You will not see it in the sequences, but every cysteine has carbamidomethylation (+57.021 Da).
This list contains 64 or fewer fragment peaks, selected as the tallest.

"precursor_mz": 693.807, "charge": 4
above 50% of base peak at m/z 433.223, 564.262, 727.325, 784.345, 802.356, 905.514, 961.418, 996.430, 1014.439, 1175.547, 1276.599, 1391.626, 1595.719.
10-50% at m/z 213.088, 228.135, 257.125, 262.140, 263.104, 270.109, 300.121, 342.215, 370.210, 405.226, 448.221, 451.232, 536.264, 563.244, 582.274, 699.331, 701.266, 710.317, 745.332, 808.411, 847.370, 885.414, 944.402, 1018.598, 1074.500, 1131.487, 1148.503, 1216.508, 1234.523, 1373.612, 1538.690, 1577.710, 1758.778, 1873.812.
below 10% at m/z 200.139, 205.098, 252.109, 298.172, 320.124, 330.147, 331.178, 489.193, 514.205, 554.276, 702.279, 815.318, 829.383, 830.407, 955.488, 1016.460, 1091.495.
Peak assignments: int(IN-CO) 200.14, int(GF) 205.10, int(PD) 213.09, int(IN) 228.14, int(NH) 252.11, y2 262.14, int(FD) 263.10, int(GPD) 270.11, int(GFD) 320.12, b4-H2O 433.22, y3 448.22, b4 451.23, int(HMYG) 489.19, int(NHFD) 514.21, a5 554.28, y4 563.24, b5-H2O 564.26, b5 582.27, y5 710.32, b6-H2O 727.33, b6 745.33, b7-H2O 784.35, b7 802.36, y6 847.37, y7-NH3 944.40, y7 961.42, b9-H2O 996.43, b9 1014.44, y8 1074.50, y9 1175.55, b11-H2O 1216.51, b11 1234.52, y10 1276.60, y11-H2O 1373.61, y11 1391.63, y12 1538.69, y13-H2O 1577.71, y13 1595.72, y14 1758.78, y15 1873.81
ID: EAIHMYGPDYGFDTTINHFDWDK, tentative, 50% or EAIHMYGPDYGFDTTLNHFDWDK, tentative, 50%
These differ only by I and L, which have the same mass.

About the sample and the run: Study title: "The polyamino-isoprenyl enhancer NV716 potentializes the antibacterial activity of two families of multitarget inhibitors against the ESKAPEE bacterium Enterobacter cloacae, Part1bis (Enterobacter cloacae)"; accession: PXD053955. The biological material was derived from Enterobacter cloacae. The proteins underwent trypsin digestion. Mass spectrometer: Q Exactive Plus. The software merged each recognised isotope cluster into one peak at charge 1.